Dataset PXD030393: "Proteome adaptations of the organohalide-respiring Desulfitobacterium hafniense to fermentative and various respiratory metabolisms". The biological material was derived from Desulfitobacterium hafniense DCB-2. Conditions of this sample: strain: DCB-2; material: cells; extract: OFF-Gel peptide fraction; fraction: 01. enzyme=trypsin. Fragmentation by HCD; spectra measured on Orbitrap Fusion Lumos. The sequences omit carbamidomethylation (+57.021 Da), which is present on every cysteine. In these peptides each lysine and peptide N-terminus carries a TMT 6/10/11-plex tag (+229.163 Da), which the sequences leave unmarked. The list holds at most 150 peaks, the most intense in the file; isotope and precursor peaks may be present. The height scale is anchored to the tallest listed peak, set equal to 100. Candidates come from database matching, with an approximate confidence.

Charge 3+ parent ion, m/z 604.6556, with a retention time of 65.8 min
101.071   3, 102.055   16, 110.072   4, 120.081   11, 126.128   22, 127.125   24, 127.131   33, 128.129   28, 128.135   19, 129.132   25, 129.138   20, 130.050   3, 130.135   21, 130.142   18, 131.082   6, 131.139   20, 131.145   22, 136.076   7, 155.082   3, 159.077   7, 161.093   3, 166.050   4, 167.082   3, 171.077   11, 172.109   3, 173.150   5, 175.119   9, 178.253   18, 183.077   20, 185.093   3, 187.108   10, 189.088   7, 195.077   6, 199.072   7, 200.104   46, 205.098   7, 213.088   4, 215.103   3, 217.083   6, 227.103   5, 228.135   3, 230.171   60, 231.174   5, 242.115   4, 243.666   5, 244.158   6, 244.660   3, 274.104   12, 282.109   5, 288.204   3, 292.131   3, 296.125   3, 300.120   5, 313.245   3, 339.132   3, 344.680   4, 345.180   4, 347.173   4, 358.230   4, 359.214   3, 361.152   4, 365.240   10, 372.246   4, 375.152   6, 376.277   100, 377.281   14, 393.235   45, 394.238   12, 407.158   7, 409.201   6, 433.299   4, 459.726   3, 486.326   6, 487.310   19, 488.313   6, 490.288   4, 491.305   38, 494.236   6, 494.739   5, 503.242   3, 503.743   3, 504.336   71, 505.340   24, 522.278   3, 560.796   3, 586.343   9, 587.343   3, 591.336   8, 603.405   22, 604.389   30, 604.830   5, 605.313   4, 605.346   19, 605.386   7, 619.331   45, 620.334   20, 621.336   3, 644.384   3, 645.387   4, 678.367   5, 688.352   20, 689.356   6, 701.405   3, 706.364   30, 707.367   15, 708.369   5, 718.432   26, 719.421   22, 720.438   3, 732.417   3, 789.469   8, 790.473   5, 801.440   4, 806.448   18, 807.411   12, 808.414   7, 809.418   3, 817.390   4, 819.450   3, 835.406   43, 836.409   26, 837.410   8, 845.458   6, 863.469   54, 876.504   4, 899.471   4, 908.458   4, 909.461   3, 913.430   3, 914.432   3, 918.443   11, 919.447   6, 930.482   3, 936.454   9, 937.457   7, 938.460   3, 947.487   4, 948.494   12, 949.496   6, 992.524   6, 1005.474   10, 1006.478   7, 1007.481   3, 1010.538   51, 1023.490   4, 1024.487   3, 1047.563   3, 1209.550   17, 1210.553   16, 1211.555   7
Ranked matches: {"YPESETSADVQK": "99%"}
Chemical formula: C73[13C]8H128N16[15N]2O28 | Calculated monoisotopic mass: 1810.9355 Da | Intensity explained: 66% | Backbone bonds with an ion: 11 of 11 | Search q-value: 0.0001 | Source protein: Mg chelatase, subunit ChlI (Dhaf_3733, B8FRI9) | Observed mass: 1810.945 Da | Residues whose order the peaks leave open: none
Labelled peaks:
- Q immonium, 101.071
- E immonium, 102.055
- reporter ion, 126.128
- reporter ion, 127.125
- reporter ion, 127.131
- reporter ion, 128.129
- reporter ion, 128.135
- reporter ion, 129.132
- reporter ion, 129.138
- reporter ion, 130.135
- reporter ion, 130.142
- int(SA-CO), 131.082
- reporter ion, 131.139
- reporter ion, 131.145
- Y immonium, 136.076
- int(SA), 159.077
- int(TS-CO), 161.093
- int(TS-H2O), 171.077
- int(DV-CO), 187.108
- int(TS), 189.088
- int(ES-H2O), 199.072
- int(DV), 215.103
- int(ES), 217.083
- int(PE), 227.103
- int(VQ), 228.135
- whole tag, 230.171
- whole tag isotope, 231.174
- y2-NH3++, 244.158
- y2-NH3++ isotope, 244.660
- int(SAD), 274.104
- a1, 365.240
- int(TSAD), 375.152
- y1, 376.277
- y1 isotope, 377.281
- b1, 393.235
- b1 isotope, 394.238
- y2-H2O, 486.326
- y2-NH3, 487.310
- y2-NH3 isotope, 488.313
- b2, 490.288
- y2, 504.336
- y2 isotope, 505.340
- a3, 591.336
- b3, 619.331
- b3 isotope, 620.334
- b3 2nd isotope, 621.336
- a4, 678.367
- b4-H2O, 688.352
- b4-H2O isotope, 689.356
- y4-NH3, 701.405
- b4, 706.364
- b4 isotope, 707.367
- b4 2nd isotope, 708.369
- y4, 718.432
- y5, 789.469
- y5 isotope, 790.473
- a5, 807.411
- a5 isotope, 808.414
- a5 2nd isotope, 809.418
- b5-H2O, 817.390
- b5, 835.406
- b5 isotope, 836.409
- b5 2nd isotope, 837.410
- y6, 876.504
- a6, 908.458
- a6 isotope, 909.461
- b6-H2O, 918.443
- b6-H2O isotope, 919.447
- b6, 936.454
- b6 isotope, 937.457
- b6 2nd isotope, 938.460
- b7-H2O, 1005.474
- b7-H2O isotope, 1006.478
- b7-H2O 2nd isotope, 1007.481
- b7, 1023.490
- b7 isotope, 1024.487
- b9, 1209.550
- b9 isotope, 1210.553
- b9 2nd isotope, 1211.555